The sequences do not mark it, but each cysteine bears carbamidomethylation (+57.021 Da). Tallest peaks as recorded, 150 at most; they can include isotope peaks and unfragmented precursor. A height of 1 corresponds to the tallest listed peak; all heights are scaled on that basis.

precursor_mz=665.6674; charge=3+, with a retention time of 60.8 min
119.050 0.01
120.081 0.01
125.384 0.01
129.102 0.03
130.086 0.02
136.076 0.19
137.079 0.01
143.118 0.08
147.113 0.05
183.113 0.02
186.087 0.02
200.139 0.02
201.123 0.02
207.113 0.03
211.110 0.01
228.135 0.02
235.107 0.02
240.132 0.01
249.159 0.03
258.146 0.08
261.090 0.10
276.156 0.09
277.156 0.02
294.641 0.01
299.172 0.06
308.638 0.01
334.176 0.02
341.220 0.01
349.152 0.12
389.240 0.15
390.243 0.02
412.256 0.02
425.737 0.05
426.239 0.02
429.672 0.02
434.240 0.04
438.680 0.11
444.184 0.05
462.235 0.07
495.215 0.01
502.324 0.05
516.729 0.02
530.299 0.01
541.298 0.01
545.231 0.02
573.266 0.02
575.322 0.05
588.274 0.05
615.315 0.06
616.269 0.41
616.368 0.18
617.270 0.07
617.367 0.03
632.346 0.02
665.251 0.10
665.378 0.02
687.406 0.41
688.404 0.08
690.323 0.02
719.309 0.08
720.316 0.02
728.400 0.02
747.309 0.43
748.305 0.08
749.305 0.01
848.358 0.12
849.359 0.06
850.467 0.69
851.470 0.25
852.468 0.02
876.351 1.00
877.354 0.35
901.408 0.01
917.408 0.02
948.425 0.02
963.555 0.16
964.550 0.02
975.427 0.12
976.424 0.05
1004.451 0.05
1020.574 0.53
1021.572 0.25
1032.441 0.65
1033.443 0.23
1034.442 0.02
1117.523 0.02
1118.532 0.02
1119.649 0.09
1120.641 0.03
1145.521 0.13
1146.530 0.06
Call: DRGDTAMEVGIYANILEK (confident)
Elemental formula: C85H139N23O30S
Mass error: +1.2 ppm
Intensity explained: 91%
Bonds covered: 14 of 17
Organism: Homo sapiens
Precursor neutral mass: 1993.980 Da
Residues the ladder does not order: D1-D4
Peak assignments:
147.113	y1
276.156	y2
389.240	y3
502.324	y4
616.368	y5
687.406	y6
850.467	y7
425.737	y7^2
963.555	y8
1020.574	y9
1119.649	y10
444.184	b4
545.231	b5
616.269	b6
308.638	b6^2
747.309	b7
876.351	b8
438.680	b8^2
975.427	b9
1032.441	b10
516.729	b10^2
1145.521	b11
573.266	b11^2
690.323	b13^2
129.102	y1-H2O
130.086	y1-NH3
258.146	y2-H2O
429.672	b8-H2O^2
588.274	a6
848.358	a8
1004.451	a10
186.087	int AN
200.139	int NI-CO
207.113	int YA-CO
228.135	int NI
235.107	int YA
249.159	int IY-CO
261.090	int ME
277.156	int IY
299.172	int ANI
334.176	int GIY
341.220	int NIL
349.152	int YAN
412.256	int ANIL
462.235	int IYAN
136.076	immonium Y
137.079	immonium Y iso1
390.243	y3 iso1
426.239	y7^2 iso1
617.270	b6 iso1
617.367	y5 iso1
688.404	y6 iso1
849.359	a8 iso1
851.470	y7 iso1
852.468	y7 iso2
877.354	b8 iso1
964.550	y8 iso1
976.424	b9 iso1
1021.572	y9 iso1
1033.443	b10 iso1
1034.442	b10 iso2
1146.530	b11 iso1

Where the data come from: The sample under study is from Homo sapiens. Protein cleavage by trypsin. Fragmented by HCD.